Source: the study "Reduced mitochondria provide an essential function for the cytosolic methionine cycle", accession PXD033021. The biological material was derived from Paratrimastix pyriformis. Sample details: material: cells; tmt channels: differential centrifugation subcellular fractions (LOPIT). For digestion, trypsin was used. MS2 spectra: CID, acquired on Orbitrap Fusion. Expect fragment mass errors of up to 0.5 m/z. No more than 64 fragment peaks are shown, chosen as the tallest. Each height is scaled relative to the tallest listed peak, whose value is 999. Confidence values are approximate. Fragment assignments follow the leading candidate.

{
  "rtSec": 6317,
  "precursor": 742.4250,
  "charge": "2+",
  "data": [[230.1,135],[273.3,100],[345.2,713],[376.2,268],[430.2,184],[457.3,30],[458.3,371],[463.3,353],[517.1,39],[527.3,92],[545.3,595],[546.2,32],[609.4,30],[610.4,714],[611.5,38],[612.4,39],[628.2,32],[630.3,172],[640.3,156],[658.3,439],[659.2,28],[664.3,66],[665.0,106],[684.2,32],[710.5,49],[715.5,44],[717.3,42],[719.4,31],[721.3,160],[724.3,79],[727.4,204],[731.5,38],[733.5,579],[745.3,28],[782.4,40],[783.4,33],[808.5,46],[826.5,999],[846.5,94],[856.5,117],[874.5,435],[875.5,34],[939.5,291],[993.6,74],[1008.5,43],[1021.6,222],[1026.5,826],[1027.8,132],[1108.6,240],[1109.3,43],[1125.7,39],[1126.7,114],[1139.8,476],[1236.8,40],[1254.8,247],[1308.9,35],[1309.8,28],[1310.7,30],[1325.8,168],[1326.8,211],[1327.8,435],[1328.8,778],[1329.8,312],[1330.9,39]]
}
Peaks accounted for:
- 376.2: y1
- 463.3: y2
- 610.4: y3
- 826.5: y5
- 939.5: y6
- 1026.5: y7
- 1139.8: y8
- 345.2: b1
- 458.3: b2
- 545.3: b3
- 658.3: b4
- 745.3: b5
- 874.5: b6
- 1021.6: b7
- 1108.6: b8
- 721.3: y4-18
- 808.5: y5-18
- 1008.5: y7-18
- 527.3: b3-18
- 640.3: b4-18
- 727.4: b5-18
- 856.5: b6-18
- 430.2: a2
- 846.5: a6
- 993.6: a7
- 733.5: p-18^2+
- 546.2: b3 M+1
- 611.5: y3 M+1
- 659.2: b4 M+1
- 875.5: b6 M+1
What it could be:
#1 [TMT6plex]-DISISEFSK[TMT6plex] (prob. 0.99)
Modified residues: a TMT 6/10/11-plex tag on the N-terminus and a TMT 6/10/11-plex tag on K9; Molecular formula: C61[13C]8H112N12[15N]2O21; Precursor mass error: +1.3 ppm; Neutral mass: 1482.835 Da